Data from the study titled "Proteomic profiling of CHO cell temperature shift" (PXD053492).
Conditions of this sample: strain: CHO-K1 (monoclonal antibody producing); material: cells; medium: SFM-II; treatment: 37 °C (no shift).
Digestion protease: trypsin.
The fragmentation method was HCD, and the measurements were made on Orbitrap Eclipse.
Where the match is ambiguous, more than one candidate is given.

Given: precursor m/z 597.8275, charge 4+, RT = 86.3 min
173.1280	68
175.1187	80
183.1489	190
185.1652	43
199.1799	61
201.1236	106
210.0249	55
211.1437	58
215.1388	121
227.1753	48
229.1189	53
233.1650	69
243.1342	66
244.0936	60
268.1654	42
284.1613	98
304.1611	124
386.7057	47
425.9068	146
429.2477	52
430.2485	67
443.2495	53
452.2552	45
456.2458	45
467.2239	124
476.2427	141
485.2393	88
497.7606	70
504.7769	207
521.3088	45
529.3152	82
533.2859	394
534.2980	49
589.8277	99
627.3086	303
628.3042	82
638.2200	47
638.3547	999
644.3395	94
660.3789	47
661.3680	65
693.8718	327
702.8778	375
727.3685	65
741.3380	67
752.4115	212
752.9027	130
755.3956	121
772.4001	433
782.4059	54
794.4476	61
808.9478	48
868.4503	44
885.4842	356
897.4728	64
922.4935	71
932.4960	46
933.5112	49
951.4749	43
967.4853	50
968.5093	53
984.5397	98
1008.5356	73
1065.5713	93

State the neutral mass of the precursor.
Taking the proton mass 1.00728 off the m/z and then multiplying by 4 gives 2387.281 Da.

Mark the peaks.
ion	m/z
y1	175.1187
y2	304.1611
y5	627.3086
y6	755.3956
y8^2	456.2458
y9	1008.5356
y9^2	504.7769
y10	1065.5713
y10^2	533.2859
y11^2	589.8277
y12^2	638.3547
y12^3	425.9068
y13^2	702.8778
y14^2	752.4115
y15^2	808.9478
b4	430.2485
b5	529.3152
b6	644.3395
b7	772.4001
b7^2	386.7057
b8	885.4842
b8^2	443.2495
b9	984.5397
y13-H2O^2	693.8718
b8-NH3	868.4503
internal PL-CO	183.1489
internal VE-CO	201.1236
internal PL	211.1437
internal VE	229.1189
internal DQ	244.0936
internal PLG	268.1654
internal PLGPGV	521.3088

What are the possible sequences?
KMGLVDQLVEPLGPGVKPPEER
How sure: very strong